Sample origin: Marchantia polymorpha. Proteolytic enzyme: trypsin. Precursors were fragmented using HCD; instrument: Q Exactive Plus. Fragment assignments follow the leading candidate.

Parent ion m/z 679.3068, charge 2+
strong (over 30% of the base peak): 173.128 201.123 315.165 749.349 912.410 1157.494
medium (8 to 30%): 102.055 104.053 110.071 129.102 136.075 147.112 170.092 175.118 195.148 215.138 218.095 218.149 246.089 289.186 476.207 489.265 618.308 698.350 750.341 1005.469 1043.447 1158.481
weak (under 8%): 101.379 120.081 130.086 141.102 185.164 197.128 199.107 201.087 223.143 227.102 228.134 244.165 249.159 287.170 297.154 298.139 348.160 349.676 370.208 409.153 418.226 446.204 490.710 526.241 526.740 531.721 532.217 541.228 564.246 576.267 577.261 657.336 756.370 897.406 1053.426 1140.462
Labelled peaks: 147.112 = y1 +K; 218.149 = y2 +A; 289.186 = y3 +A; 418.226 = y4 +E; 489.265 = y5 +A; 618.308 = y6 +E; 749.349 = y7 +M; 912.410 = y8 +Y; 1043.447 = y9 +M; 1157.494 = y10 +N; 201.123 = b2 +SL; 315.165 = b3 +N; 446.204 = b4 +M; 1140.462 = b10; 129.102 = y1-18; 130.086 = y1-17; 297.154 = b3-18; 298.139 = b3-17; 173.128 = a2; 287.170 = a3; 201.087 = internal EA; 218.095 = internal NM-28; 228.134 = internal LN; 246.089 = internal NM; 409.153 = internal NMY; 102.055 = E immonium; 104.053 = M immonium; 136.075 = Y immonium
Ranked matches:
1. SLNMYMEAEAAK: 99%
PTMs: none
Share of listed intensity explained: 69%
Neutral mass: 1356.599 Da